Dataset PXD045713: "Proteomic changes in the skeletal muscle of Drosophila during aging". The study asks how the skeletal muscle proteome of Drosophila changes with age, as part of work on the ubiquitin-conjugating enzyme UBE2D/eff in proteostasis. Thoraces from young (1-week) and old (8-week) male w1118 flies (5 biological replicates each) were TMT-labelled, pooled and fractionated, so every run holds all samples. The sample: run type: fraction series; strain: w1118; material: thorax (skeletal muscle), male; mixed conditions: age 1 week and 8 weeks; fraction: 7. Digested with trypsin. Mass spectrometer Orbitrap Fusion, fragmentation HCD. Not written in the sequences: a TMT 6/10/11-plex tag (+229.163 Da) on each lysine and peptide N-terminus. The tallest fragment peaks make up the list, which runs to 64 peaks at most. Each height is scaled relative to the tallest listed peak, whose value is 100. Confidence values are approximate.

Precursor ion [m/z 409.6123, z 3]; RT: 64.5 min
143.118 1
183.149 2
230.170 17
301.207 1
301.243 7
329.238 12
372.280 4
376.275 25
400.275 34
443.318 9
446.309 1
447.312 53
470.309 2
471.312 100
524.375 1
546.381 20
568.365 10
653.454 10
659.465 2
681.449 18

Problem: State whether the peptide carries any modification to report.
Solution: No, none to report.

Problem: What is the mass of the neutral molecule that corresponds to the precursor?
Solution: 1225.815 Da, calculated as (m/z − 1.00728) × 3.

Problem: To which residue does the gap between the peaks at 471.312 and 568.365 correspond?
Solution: That is a gap of 97.053, so it matches proline (P) (residue mass 97.053).

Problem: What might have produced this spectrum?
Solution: VAAPLVAK
How sure: confident

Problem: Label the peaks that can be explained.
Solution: 230.170: intact tag; 301.243: a1; 329.238: b1; 372.280: a2; 376.275: y1; 400.275: b2; 443.318: a3; 447.312: y2; 471.312: b3; 546.381: y3; 568.365: b4; 653.454: a5; 659.465: y4; 681.449: b5

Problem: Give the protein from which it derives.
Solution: Cuticular protein 64Aa (Cpr64Aa, Q9VZG2), residues 40 to 47.

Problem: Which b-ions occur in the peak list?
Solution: b1, b2, b3, b4 and b5.